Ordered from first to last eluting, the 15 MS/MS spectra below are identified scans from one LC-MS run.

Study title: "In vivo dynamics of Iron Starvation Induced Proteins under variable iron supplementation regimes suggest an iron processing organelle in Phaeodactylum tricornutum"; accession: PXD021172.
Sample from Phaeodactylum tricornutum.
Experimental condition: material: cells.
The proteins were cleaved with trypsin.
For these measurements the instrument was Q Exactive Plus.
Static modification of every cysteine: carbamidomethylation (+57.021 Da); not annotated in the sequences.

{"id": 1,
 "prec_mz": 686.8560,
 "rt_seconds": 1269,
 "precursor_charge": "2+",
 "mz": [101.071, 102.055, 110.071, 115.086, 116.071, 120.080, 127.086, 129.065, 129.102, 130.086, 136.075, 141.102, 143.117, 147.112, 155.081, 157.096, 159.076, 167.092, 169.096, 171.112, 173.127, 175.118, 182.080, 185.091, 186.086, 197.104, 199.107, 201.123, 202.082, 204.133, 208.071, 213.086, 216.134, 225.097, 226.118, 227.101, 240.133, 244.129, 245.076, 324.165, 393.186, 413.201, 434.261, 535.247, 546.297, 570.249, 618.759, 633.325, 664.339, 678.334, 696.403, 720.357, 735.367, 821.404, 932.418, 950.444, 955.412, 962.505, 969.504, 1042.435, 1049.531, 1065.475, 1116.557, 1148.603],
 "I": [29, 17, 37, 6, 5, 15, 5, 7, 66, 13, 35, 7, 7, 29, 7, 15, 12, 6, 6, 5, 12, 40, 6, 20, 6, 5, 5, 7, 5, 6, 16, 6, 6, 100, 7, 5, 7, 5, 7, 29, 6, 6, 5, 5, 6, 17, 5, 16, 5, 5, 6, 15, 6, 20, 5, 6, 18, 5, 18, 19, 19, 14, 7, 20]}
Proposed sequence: SHVSLNATESSLK (prob. 99%)
Monoisotopic mass: 1371.6994 Da
Precursor error: -1.4 ppm
Cleavages seen: 6 of 12
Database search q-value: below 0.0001
What each peak is:
102.055	imm(E)
110.071	imm(H)
129.102	y1-H2O
130.086	y1-NH3
147.112	y1
197.104	a2
225.097	b2
324.165	b3
393.186	b4-H2O
434.261	y4
664.339	y6
678.334	precursor-NH3^2+
962.505	y9
1049.531	y10
1148.603	y11

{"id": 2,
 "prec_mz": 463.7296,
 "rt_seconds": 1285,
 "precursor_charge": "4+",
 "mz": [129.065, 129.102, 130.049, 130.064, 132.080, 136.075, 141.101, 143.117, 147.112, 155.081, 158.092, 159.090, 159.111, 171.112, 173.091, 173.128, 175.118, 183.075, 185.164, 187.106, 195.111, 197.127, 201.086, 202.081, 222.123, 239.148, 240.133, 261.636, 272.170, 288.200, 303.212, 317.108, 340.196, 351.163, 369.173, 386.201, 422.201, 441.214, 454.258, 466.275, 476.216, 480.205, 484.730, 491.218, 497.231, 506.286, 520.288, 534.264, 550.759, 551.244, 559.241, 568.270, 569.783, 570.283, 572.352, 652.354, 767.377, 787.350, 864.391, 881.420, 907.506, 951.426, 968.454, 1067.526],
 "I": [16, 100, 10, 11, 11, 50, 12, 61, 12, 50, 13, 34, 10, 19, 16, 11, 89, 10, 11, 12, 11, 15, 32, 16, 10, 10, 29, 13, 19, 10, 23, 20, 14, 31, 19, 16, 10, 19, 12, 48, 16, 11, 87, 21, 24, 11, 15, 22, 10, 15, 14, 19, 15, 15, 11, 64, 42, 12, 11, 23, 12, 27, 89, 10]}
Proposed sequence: QKEQAEAVSNDWYKR (prob. 99%)
Monoisotopic mass: 1850.8911 Da
Precursor error: -1.0 ppm
Cleavages seen: 10 of 14
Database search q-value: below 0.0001
What each peak is:
136.075	imm(Y)
143.117	internal AV-CO
158.092	y1-NH3
159.090	imm(W)
159.111	internal VS-CO
171.112	internal AV
173.091	internal AE-CO
175.118	y1
183.075	internal AE-H2O
187.106	internal VS
201.086	internal AE
202.081	internal SN
239.148	b2-H2O
240.133	b2-NH3
303.212	y2
317.108	internal SND
369.173	b3-NH3
386.201	b3
441.214	y6^2+
466.275	y3
476.216	y7-NH3^2+
484.730	y7^2+
497.231	b4-NH3
534.264	y8^2+
568.270	b5-NH3
569.783	y9^2+
570.283	y9^2+ 13C
652.354	y4
767.377	y5
864.391	y6-NH3
881.420	y6
951.426	y7-NH3
968.454	y7
1067.526	y8

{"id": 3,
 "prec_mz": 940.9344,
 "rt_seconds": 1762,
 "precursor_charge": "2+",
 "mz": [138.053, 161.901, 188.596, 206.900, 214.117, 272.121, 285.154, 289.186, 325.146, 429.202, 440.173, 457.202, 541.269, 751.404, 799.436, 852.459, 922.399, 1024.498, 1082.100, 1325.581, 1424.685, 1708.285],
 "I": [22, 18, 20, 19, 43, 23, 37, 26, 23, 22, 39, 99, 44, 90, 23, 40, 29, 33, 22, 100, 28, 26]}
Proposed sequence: GDVNAVDADGDTPLHDAAK (prob. 90%)
Monoisotopic mass: 1879.8548 Da
Precursor error: -0.3 ppm
Cleavages seen: 8 of 18
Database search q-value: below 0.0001
What each peak is:
214.117	internal VN
272.121	b3
285.154	internal VNA
289.186	y3
440.173	b5-NH3
457.202	b5
541.269	y5
751.404	y7
852.459	y8
1024.498	y10
1325.581	y13
1424.685	y14

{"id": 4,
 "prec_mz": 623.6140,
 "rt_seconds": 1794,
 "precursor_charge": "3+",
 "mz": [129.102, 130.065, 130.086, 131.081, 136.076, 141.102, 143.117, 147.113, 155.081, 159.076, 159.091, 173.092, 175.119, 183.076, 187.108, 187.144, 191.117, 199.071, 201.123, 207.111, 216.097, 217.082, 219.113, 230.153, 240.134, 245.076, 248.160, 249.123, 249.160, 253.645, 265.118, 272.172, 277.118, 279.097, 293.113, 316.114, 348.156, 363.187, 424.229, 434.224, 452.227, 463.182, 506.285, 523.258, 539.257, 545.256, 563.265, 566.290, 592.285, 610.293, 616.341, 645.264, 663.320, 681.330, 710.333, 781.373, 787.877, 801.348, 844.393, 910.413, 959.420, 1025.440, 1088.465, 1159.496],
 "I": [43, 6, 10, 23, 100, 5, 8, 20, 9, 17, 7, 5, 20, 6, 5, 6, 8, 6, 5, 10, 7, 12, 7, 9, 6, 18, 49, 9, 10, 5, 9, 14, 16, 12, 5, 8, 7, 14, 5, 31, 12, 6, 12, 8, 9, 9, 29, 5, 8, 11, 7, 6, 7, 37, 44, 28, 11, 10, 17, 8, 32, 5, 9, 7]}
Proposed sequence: SAGVHSAAYDEAFEADTK (prob. 99%)
Monoisotopic mass: 1867.8224 Da
Precursor error: -1.2 ppm
Cleavages seen: 15 of 17
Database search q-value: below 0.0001
What each peak is:
129.102	y1-H2O
130.086	y1-NH3
131.081	a2
136.076	imm(Y)
147.113	y1
159.076	b2
173.092	y3-H2O^2+
191.117	internal AF-CO
199.071	internal DT-H2O
216.097	b3
217.082	internal DT
219.113	internal AF
245.076	internal DE
248.160	y2
249.123	internal FE-CO
277.118	internal FE
279.097	internal YD
316.114	internal DEA
348.156	internal EAF
363.187	y3
424.229	a5
434.224	y4
452.227	b5
463.182	internal DEAF
539.257	b6
545.256	y5-H2O
563.265	y5
592.285	b7-H2O
610.293	b7
663.320	b8-H2O
681.330	b8
710.333	y6
781.373	y7
844.393	b9
910.413	y8
959.420	b10
1025.440	y9
1088.465	b11
1159.496	b12

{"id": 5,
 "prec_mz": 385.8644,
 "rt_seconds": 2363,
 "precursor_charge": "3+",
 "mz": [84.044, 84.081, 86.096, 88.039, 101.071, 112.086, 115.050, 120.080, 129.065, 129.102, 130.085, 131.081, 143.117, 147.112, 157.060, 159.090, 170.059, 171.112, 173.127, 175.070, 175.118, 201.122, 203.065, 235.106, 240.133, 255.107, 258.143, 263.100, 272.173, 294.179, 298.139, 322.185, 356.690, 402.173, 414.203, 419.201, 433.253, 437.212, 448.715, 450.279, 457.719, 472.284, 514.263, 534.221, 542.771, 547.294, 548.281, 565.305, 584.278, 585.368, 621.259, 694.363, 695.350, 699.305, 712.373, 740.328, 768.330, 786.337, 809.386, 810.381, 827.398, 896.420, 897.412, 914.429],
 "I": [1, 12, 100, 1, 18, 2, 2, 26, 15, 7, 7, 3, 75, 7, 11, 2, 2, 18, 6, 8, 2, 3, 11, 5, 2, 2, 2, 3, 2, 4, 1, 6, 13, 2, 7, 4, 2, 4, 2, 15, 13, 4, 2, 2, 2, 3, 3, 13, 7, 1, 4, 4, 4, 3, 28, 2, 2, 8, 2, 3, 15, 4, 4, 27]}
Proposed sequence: AGLSDFDRFK (prob. 99%)
Monoisotopic mass: 1154.5720 Da
Precursor error: -0.6 ppm
Cleavages seen: 9 of 9
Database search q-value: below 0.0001
What each peak is:
84.081	imm(K-NH3)
86.096	imm(L/I)
88.039	imm(D)
101.071	a2
112.086	imm(R-NH3)
120.080	imm(F)
129.065	b2
129.102	y1-H2O
130.085	y1-NH3
143.117	internal GL-CO
147.112	y1
171.112	internal GL
173.127	internal LS-CO
175.070	internal SD-CO
201.122	internal LS
203.065	internal SD
235.106	internal DF-CO
240.133	internal GLS-H2O
258.143	internal GLS
263.100	internal DF
294.179	y2
356.690	y5^2+
414.203	y6^2+
419.201	internal FDR
433.253	y3-NH3
448.715	y7-H2O^2+
450.279	y3
457.719	y7^2+
514.263	y8^2+
542.771	y9^2+
547.294	y4-H2O
548.281	y4-NH3
565.305	y4
694.363	y5-H2O
695.350	y5-NH3
712.373	y5
809.386	y6-H2O
827.398	y6
896.420	y7-H2O
897.412	y7-NH3
914.429	y7

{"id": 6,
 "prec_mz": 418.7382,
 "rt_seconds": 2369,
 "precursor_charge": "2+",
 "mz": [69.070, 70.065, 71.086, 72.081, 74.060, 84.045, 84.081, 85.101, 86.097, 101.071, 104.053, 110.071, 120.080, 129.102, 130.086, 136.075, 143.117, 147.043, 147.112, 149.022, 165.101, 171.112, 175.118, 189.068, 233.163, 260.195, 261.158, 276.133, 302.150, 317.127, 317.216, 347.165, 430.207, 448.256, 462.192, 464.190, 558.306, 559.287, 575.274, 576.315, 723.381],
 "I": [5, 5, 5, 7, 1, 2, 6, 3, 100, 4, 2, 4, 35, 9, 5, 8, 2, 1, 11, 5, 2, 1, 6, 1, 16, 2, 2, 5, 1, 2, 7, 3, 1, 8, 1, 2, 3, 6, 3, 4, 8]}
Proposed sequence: IFQMGLK (prob. 99%)
Monoisotopic mass: 835.4626 Da
Precursor error: -0.9 ppm
Cleavages seen: 6 of 6
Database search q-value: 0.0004
What each peak is:
84.045	imm(Q-NH3)
84.081	imm(K-NH3)
86.097	imm(L/I)
101.071	imm(Q)
104.053	imm(M)
120.080	imm(F)
129.102	y1-H2O
130.086	y1-NH3
143.117	internal GL-CO
147.112	y1
171.112	internal GL
189.068	internal MG
233.163	a2
260.195	y2
261.158	b2
276.133	internal FQ
302.150	internal MGL
317.127	internal QMG
317.216	y3
430.207	internal QMGL
448.256	y4
464.190	internal FQMG
559.287	y5-NH3
576.315	y5
723.381	y6

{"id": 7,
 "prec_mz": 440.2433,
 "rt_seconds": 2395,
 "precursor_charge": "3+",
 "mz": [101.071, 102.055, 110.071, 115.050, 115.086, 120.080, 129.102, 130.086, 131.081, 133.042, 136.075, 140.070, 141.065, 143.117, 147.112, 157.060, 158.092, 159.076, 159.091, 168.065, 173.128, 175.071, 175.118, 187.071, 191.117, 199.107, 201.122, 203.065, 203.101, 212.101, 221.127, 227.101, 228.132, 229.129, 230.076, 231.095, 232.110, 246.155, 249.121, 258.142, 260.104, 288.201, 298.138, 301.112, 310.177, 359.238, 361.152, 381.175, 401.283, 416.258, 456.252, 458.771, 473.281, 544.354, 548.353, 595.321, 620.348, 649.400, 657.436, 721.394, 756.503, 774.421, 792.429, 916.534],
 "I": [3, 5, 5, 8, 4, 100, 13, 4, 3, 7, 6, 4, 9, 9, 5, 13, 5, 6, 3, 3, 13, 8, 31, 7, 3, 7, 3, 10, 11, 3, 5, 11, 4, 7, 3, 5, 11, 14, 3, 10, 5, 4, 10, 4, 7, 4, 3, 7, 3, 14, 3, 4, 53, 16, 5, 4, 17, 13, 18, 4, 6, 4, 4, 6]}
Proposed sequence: SDSICVLGALKR (prob. 99%)
Monoisotopic mass: 1317.7075 Da
Precursor error: +0.5 ppm
Cleavages seen: 6 of 11
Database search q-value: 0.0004
What each peak is:
133.042	imm(C(cam))
158.092	y1-NH3
175.071	a2
175.118	y1
203.065	b2
458.771	y8^2+
544.354	y5
657.436	y6
756.503	y7
916.534	y8
Likely co-fragmented peptide: ADNPEATFGGIAR (3+), giving b2 187.071, y2 246.155, b3 301.112, y3 359.238, y4 416.258, y5 473.281, y6 620.348, y7 721.394, y8 792.429

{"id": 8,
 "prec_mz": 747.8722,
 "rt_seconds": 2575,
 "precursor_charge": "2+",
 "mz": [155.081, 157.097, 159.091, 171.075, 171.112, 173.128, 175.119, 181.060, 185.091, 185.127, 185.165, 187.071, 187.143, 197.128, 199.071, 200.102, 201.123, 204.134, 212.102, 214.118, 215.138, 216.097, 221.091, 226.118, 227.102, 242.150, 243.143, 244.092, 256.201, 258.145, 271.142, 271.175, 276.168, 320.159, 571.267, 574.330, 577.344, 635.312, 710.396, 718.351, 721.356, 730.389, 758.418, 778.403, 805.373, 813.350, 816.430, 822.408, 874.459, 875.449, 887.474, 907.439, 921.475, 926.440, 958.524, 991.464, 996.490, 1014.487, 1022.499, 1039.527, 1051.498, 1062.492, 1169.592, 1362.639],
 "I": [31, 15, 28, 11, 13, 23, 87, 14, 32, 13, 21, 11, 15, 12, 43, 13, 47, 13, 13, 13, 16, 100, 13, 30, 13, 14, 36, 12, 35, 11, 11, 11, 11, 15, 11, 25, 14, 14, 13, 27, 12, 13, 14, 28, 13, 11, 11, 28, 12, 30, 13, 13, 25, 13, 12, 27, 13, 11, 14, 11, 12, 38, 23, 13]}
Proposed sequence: YGVIACIQTAENR (prob. 99%)
Monoisotopic mass: 1493.7297 Da
Precursor error: +0.1 ppm
Cleavages seen: 6 of 12
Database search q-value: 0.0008
What each peak is:
175.119	y1
221.091	b2
320.159	b3
718.351	y6
991.464	y8
1062.492	y9

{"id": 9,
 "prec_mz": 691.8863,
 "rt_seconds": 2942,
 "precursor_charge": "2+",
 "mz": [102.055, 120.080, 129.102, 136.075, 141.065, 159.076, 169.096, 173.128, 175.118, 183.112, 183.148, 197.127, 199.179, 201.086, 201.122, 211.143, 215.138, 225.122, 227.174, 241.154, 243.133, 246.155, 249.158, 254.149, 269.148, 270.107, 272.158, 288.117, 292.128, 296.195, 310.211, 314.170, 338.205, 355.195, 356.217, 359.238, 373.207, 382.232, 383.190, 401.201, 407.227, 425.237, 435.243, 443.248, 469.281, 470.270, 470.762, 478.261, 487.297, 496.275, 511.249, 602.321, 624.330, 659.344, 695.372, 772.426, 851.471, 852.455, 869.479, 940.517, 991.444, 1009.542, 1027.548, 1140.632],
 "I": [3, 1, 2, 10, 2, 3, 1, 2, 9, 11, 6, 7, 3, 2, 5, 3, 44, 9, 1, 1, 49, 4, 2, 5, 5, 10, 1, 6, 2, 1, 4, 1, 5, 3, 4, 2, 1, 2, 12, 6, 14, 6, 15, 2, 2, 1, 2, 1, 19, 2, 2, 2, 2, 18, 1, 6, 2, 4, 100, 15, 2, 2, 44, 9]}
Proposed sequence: ELISAPIGDQIAR (prob. 99%)
Monoisotopic mass: 1381.7565 Da
Precursor error: +1.1 ppm
Cleavages seen: 11 of 12
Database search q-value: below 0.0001
What each peak is:
102.055	a1
141.065	internal SA-H2O
159.076	internal SA
169.096	internal AP
173.128	internal IS-CO
175.118	y1
183.112	internal IS-H2O
183.148	internal PI-CO
199.179	internal LI-CO
201.122	internal IS
211.143	internal PI
215.138	a2
225.122	b2-H2O
227.174	internal LI
243.133	b2
246.155	y2
254.149	internal ISA-H2O
272.158	internal ISA
338.205	b3-H2O
356.217	b3
359.238	y3
383.190	internal PIGD
425.237	b4-H2O
435.243	y8^2+
443.248	b4
470.270	y4-NH3
470.762	y9^2+
487.297	y4
496.275	b5-H2O
511.249	internal PIGDQ
602.321	y5
624.330	internal PIGDQI
659.344	y6
772.426	y7
851.471	y8-H2O
852.455	y8-NH3
869.479	y8
940.517	y9
1009.542	y10-H2O
1027.548	y10
1140.632	y11

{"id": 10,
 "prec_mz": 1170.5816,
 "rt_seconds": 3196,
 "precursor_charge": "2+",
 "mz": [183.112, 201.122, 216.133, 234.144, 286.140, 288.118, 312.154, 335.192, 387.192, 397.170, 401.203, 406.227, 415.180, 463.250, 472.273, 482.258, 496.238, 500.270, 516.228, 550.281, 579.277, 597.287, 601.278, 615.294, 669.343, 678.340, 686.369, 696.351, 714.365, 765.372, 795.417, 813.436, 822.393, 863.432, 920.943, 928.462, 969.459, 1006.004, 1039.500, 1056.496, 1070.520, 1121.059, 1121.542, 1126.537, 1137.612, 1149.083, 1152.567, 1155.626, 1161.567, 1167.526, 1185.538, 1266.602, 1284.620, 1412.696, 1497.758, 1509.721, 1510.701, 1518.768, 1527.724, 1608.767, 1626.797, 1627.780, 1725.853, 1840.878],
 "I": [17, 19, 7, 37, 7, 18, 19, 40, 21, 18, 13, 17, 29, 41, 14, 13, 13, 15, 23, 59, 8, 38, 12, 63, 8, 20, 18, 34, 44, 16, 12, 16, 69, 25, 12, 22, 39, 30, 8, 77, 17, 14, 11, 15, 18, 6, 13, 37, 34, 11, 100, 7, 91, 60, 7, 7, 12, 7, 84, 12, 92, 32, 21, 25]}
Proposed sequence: VTEGLDVVDKVESFGSQSGATSK (prob. 99%)
Monoisotopic mass: 2339.1492 Da
Precursor error: -0.3 ppm
Cleavages seen: 21 of 22
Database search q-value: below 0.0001
What each peak is:
183.112	b2-H2O
201.122	b2
216.133	y2-H2O
234.144	y2
286.140	internal GLD
288.118	internal TEG
312.154	b3-H2O
335.192	y3
387.192	b4
401.203	internal TEGL
406.227	y4
415.180	internal EGLD
463.250	y5
472.273	a5
482.258	b5-H2O
500.270	b5
550.281	y6
597.287	b6-H2O
615.294	b6
678.340	y7
686.369	a7
696.351	b7-H2O
714.365	b7
765.372	y8
795.417	b8-H2O
813.436	b8
822.393	y9
863.432	y17^2+
920.943	y18^2+
928.462	b9
969.459	y10
1006.004	y20^2+
1056.496	y11
1070.520	y21^2+
1121.059	y22^2+
1137.612	b11-H2O
1155.626	b11
1161.567	precursor-H2O^2+
1167.526	y12-H2O
1185.538	y12
1266.602	y13-H2O
1284.620	y13
1412.696	y14
1509.721	y15-H2O
1510.701	y15-NH3
1518.768	b14
1527.724	y15
1608.767	y16-H2O
1626.797	y16
1725.853	y17
1840.878	y18

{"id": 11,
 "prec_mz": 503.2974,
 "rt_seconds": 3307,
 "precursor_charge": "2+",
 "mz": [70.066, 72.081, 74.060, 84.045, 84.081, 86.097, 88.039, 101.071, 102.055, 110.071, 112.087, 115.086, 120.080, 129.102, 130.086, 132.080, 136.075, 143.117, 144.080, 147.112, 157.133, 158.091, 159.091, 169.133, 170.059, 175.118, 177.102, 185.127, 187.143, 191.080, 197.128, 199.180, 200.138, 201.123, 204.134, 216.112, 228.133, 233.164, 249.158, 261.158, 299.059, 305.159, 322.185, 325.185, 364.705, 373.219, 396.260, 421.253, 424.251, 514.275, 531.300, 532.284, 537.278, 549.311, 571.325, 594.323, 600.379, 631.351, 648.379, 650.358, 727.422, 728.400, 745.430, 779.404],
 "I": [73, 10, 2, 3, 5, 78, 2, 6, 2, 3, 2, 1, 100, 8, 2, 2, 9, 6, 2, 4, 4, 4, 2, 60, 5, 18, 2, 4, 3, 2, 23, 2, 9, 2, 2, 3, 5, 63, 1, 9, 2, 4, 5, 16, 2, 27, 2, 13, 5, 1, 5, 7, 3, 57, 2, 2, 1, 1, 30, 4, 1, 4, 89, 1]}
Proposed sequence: FLPVQVFR (prob. 99%)
Monoisotopic mass: 1004.5807 Da
Precursor error: -0.5 ppm
Cleavages seen: 6 of 7
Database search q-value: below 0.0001
What each peak is:
70.066	imm(P)
72.081	imm(V)
84.045	imm(Q-NH3)
86.097	imm(L/I)
101.071	imm(Q)
112.087	imm(R-NH3)
120.080	imm(F)
158.091	y1-NH3
169.133	internal PV-CO
175.118	y1
197.128	internal PV
200.138	internal VQ-CO
228.133	internal VQ
233.164	a2
261.158	b2
305.159	y2-NH3
322.185	y2
325.185	internal PVQ
364.705	y6-NH3^2+
373.219	y6^2+
421.253	y3
424.251	internal PVQV
531.300	y4-H2O
532.284	y4-NH3
549.311	y4
571.325	internal PVQVF
631.351	y5-NH3
648.379	y5
728.400	y6-NH3
745.430	y6

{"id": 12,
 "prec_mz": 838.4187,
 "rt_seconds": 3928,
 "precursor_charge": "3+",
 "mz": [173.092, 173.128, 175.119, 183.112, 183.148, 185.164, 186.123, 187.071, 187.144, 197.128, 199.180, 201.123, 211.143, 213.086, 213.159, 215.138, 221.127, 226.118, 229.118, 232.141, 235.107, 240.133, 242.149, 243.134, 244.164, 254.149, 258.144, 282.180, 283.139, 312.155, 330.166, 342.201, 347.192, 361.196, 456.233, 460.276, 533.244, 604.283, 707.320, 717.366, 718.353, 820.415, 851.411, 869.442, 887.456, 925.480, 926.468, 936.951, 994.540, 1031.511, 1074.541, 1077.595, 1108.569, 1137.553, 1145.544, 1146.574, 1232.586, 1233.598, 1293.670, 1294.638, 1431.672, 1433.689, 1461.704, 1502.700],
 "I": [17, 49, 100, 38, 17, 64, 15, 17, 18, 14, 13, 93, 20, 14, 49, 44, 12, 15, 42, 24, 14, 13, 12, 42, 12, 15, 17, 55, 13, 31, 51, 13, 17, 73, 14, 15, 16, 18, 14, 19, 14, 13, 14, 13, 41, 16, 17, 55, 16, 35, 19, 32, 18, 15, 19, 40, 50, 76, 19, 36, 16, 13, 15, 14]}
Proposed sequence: ISVLEVPCIAHADGEDYALLAEK (prob. 90%)
Monoisotopic mass: 2512.2519 Da
Precursor error: -7.0 ppm
Cleavages seen: 8 of 22
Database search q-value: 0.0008
What each peak is:
173.128	a2
183.112	b2-H2O
201.123	b2
258.144	y2-H2O
282.180	b3-H2O
330.166	y3-NH3
342.201	internal VLE
347.192	y3
460.276	y4
936.951	y17^2+
1108.569	y10
1294.638	y12
1431.672	y13
1502.700	y14

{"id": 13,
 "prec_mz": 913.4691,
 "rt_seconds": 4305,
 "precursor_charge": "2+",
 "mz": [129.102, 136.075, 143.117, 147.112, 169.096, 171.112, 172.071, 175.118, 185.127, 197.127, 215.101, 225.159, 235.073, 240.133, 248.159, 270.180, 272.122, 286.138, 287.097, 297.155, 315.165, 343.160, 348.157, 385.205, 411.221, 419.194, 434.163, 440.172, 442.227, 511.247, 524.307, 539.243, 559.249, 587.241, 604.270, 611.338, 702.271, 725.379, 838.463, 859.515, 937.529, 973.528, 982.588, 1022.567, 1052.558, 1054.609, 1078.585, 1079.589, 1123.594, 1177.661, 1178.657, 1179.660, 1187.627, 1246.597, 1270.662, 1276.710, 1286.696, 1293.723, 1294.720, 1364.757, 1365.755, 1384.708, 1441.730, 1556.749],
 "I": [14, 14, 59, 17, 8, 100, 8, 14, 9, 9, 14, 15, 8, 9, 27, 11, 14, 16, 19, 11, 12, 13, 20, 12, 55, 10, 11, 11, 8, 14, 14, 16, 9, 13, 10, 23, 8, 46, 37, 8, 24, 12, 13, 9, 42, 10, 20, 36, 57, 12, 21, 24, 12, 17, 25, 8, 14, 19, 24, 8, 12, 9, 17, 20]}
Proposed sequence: VAVDGNFADVINSIYTK (prob. 99%)
Monoisotopic mass: 1824.9258 Da
Precursor error: -1.2 ppm
Cleavages seen: 15 of 16
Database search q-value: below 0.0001
What each peak is:
129.102	y1-H2O
136.075	imm(Y)
143.117	a2
147.112	y1
171.112	b2
172.071	internal GN
215.101	internal VD
248.159	y2
270.180	b3
272.122	internal VDG
286.138	internal AVD
287.097	internal DGN
297.155	internal INS-H2O
315.165	internal INS
343.160	internal AVDG
385.205	b4
411.221	y3
434.163	internal DGNF
442.227	b5
524.307	y4
539.243	b6-NH3
611.338	y5
725.379	y6
838.463	y7
937.529	y8
1052.558	y9
1123.594	y10
1270.662	y11
1384.708	y12
1441.730	y13
1556.749	y14

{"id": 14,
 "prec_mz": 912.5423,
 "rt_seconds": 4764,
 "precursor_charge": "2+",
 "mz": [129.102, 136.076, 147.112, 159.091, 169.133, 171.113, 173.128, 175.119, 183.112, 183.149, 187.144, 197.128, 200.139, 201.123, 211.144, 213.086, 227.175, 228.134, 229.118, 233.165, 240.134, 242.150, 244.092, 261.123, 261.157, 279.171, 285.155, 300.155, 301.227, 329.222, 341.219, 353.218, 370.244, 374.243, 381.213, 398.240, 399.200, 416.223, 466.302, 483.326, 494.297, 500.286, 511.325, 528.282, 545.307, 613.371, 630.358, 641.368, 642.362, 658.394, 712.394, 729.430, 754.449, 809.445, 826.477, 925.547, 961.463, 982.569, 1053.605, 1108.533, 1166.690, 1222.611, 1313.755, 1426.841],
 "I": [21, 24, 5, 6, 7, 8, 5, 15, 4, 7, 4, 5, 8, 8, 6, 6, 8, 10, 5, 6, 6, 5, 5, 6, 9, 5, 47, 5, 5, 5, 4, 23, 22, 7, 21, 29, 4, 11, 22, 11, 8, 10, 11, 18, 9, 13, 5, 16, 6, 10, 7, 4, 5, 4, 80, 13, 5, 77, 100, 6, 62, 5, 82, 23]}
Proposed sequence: LGNLLFIAGVPVTLGPSR (prob. 99%)
Monoisotopic mass: 1823.0669 Da
Precursor error: +1.7 ppm
Cleavages seen: 13 of 17
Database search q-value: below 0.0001
What each peak is:
169.133	internal VP-CO
171.113	b2
173.128	internal VT-CO
175.119	y1
183.112	internal VT-H2O
197.128	internal VP
200.139	internal NL-CO
201.123	internal VT
227.175	internal LL
228.134	internal NL
233.165	internal LF-CO
242.150	internal IAG
261.157	internal LF
285.155	b3
341.219	internal NLL
353.218	internal GVPV
370.244	a4
374.243	internal LLF
381.213	b4-NH3
398.240	b4
399.200	y4-NH3
416.223	y4
483.326	a5
494.297	b5-NH3
511.325	b5
630.358	y6
641.368	b6-NH3
658.394	b6
712.394	y7-NH3
729.430	y7
754.449	b7-NH3
809.445	y8-NH3
826.477	y8
925.547	y9
982.569	y10
1053.605	y11
1166.690	y12
1313.755	y13
1426.841	y14

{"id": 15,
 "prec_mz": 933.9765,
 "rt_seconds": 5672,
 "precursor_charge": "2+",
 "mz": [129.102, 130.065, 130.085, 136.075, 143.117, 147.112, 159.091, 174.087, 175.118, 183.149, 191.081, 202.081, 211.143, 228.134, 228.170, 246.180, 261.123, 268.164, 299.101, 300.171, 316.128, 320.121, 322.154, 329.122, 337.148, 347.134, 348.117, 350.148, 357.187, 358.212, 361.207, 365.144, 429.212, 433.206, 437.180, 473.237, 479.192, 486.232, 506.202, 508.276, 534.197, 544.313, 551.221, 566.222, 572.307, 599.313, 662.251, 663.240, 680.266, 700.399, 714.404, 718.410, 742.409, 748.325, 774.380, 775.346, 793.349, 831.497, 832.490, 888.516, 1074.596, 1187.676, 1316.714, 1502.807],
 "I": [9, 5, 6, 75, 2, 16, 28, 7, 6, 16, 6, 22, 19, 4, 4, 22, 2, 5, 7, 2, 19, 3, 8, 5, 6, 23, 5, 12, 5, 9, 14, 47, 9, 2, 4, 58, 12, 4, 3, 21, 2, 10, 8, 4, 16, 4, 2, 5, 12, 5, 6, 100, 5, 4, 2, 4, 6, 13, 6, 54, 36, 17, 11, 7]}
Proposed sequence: NSYWELWGLPLFDVK (prob. 99%)
Monoisotopic mass: 1865.9352 Da
Precursor error: +1.7 ppm
Cleavages seen: 12 of 14
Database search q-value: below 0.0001
What each peak is:
129.102	y1-H2O
130.085	y1-NH3
136.075	imm(Y)
147.112	y1
159.091	imm(W)
174.087	a2
183.149	internal LP-CO
202.081	b2
211.143	internal LP
228.170	y2-H2O
246.180	y2
268.164	internal GLP
300.171	internal LW
316.128	internal WE
322.154	internal YW-CO
337.148	a3
347.134	b3-H2O
348.117	b3-NH3
350.148	internal YW
358.212	internal PLF
361.207	y3
365.144	b3
429.212	internal WEL
437.180	internal SYW
473.237	internal PLFD
479.192	internal YWE
486.232	internal ELWG
508.276	y4
534.197	b4-NH3
551.221	b4
566.222	internal SYWE
572.307	internal PLFDV
662.251	b5-H2O
663.240	b5-NH3
680.266	b5
700.399	y6-H2O
718.410	y6
775.346	b6-H2O
793.349	b6
831.497	y7
888.516	y8
1074.596	y9
1187.676	y10
1316.714	y11
1502.807	y12